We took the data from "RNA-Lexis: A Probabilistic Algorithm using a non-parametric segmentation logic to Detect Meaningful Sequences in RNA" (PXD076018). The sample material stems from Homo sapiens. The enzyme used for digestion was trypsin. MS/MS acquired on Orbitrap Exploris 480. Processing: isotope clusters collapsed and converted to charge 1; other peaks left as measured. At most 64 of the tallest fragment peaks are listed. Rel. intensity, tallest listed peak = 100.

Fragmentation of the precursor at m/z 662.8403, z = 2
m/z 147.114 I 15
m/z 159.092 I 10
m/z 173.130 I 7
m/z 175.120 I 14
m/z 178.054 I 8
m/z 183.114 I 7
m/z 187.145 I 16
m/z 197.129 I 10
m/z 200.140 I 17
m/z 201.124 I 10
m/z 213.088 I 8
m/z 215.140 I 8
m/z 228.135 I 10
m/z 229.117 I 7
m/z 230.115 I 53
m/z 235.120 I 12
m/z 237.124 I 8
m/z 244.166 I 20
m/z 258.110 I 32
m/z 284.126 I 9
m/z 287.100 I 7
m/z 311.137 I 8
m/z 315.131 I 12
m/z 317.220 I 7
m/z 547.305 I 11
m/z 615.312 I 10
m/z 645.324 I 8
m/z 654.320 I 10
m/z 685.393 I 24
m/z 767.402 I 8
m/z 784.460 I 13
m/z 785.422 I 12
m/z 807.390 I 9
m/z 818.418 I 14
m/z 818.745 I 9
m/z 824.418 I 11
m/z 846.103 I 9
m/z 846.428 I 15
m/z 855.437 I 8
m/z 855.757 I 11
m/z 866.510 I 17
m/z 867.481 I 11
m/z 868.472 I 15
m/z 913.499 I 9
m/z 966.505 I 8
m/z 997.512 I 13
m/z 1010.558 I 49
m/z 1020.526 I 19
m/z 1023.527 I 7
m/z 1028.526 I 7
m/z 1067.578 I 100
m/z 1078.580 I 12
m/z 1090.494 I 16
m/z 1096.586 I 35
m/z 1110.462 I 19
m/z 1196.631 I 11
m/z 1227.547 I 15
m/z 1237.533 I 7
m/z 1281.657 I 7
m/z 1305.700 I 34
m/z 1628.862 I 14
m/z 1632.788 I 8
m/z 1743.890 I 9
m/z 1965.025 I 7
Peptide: [Carbamidomethyl]-AEGPEVDVNLPK (leaning); AE[Carbamidomethyl]GPEVDVNLPK (doubtful)
The doubt is over which residue is modified.
Measured neutral mass: 1323.666 Da
Fragment ions (top candidate):
mz,ion
147.114,y1
244.166,y2
685.393,y6
784.460,y7
913.499,y8
1010.558,y9
1067.578,y10
1196.631,y11
258.110,b2
315.131,b3
230.115,a2
284.126,int. EGP